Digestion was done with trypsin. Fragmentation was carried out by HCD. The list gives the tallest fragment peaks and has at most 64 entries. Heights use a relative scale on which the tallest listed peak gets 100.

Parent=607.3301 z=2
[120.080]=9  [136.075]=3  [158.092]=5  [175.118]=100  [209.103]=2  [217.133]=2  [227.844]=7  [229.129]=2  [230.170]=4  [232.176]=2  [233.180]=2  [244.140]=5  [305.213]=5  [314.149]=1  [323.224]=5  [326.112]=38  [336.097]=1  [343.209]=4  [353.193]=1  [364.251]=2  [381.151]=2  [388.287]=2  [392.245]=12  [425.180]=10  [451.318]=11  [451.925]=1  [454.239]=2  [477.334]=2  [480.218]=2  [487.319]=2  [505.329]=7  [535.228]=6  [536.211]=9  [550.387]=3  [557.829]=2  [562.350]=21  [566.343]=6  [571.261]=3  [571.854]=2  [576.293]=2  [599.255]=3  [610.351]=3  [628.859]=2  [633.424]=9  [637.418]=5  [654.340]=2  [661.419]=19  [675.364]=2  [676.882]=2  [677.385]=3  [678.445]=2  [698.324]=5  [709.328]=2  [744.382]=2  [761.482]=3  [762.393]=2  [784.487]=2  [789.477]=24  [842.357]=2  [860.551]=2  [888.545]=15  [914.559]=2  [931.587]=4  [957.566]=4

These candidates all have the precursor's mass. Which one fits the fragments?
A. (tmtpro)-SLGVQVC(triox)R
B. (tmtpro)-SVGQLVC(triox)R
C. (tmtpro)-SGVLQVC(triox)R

Best fit: A
How many b and y ions does each candidate match? 10 for A, 6 for B and 7 for C.

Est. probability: 0.90
Assigned peaks: 158.092: y1-NH3, 175.118: y1, 305.213: whole tag, 326.112: y2, 364.251: a1, 392.245: b1, 425.180: y3, 477.334: a2, 487.319: b2-H2O, 505.329: b2, 535.228: y4-H2O, 536.211: y4-NH3, 562.350: b3, 633.424: a4, 661.419: b4, 709.328: y6, 761.482: a5, 789.477: b5, 860.551: a6, 888.545: b6